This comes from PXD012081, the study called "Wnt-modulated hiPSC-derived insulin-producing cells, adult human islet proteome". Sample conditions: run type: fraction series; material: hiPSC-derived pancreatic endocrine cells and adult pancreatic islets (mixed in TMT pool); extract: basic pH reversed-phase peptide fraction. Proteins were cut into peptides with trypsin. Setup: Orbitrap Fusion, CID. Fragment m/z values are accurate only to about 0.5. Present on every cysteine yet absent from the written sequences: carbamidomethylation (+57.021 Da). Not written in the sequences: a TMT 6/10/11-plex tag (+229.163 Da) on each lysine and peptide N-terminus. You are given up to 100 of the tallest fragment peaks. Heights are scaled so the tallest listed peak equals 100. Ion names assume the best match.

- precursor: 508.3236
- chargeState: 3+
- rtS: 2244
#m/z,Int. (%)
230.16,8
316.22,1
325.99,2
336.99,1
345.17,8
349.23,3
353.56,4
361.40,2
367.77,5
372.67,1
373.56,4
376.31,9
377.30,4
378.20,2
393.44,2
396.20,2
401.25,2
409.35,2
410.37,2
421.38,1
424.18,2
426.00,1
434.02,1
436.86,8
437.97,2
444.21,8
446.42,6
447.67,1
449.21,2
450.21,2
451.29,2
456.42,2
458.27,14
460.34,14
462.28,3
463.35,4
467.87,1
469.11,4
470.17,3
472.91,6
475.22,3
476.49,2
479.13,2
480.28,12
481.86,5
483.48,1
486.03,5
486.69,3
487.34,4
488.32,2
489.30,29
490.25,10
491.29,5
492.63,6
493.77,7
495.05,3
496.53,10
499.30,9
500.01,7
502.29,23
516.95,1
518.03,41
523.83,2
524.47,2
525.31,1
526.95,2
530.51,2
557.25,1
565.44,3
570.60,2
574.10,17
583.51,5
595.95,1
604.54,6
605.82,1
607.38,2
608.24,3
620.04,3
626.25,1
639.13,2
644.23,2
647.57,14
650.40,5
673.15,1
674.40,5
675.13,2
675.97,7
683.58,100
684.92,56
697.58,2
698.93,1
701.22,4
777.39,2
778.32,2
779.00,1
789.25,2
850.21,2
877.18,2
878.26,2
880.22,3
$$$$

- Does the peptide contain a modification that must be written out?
  The answer is no.

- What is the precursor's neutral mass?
  Taking the proton mass 1.00728 off the m/z and then multiplying by 3 gives 1521.949 Da.

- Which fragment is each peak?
  349.23  a1+
376.31  y1+
460.34  b4++
489.30  y2+
490.25  y2+ 13C
518.03  b5++
574.10  y6++
604.54  y3+

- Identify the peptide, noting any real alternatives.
  FKGQDLK (0.99)

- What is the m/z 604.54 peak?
  The identity of the m/z 604.54 peak is y3+: the last 3 residues (DLK), charge 1+.